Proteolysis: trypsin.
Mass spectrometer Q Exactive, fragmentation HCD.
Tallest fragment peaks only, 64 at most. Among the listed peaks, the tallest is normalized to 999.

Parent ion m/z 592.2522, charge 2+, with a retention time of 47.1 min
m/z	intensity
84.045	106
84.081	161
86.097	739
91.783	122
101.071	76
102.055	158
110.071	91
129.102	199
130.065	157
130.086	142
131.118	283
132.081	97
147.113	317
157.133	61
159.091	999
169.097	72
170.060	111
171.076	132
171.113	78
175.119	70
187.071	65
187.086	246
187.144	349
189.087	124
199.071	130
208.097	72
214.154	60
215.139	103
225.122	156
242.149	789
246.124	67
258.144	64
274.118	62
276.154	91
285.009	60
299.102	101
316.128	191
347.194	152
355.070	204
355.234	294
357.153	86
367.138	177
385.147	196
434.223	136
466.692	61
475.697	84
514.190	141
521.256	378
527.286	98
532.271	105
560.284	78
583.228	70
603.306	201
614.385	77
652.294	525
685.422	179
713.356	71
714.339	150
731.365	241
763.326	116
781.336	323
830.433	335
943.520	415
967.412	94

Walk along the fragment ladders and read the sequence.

The precursor sits at m/z 592.2522 with charge 2+, so the neutral mass is 1182.490 Da.

y ladder (C-terminus first), start = water + proton (19.018):
y1 147.113: +128.095 = K
y2 276.154: +129.041 = E
y3 347.194: +71.040 = A
y4 434.223: +87.029 = S
y5 521.256: +87.033 = S
y6 652.294: +131.038 = M
y7 781.336: +129.042 = E
y8 967.412: +186.076 = W
Delta mass, final y ion to intact peptide (MH+): 216.09 = a gap that fits D + T, or E + S (order open)

Putting the steps together: {216.09}WEMSSAEK. This is not a full sequence.

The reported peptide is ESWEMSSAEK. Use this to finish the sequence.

Gap 216.09 -> ES (216.075)
Whole peptide: calculated 1182.486 Da, measured 1182.490.

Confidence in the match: near certain, 99%
Matched peaks:
imm. E-H2O: 84.045
imm. K-NH3: 84.081
a1: 102.055
y1-H2O: 129.102
y1-NH3: 130.086
y1: 147.113
imm. W: 159.091
a2: 189.087
b2-H2O: 199.071
y2-H2O: 258.144
y2: 276.154
y3: 347.194
b3-H2O: 385.147
y4: 434.223
y8-NH3++: 475.697
b4-H2O: 514.190
y5: 521.256
y6: 652.294
y7-H2O: 763.326
y7: 781.336
y8: 967.412
Likely interfering peptide: LQLVQAGQAEK (2+, m/z 592.83): b2 242.149, b3 355.234, y5 532.271, y6 603.306, y7 731.365, y8 830.433, y9 943.520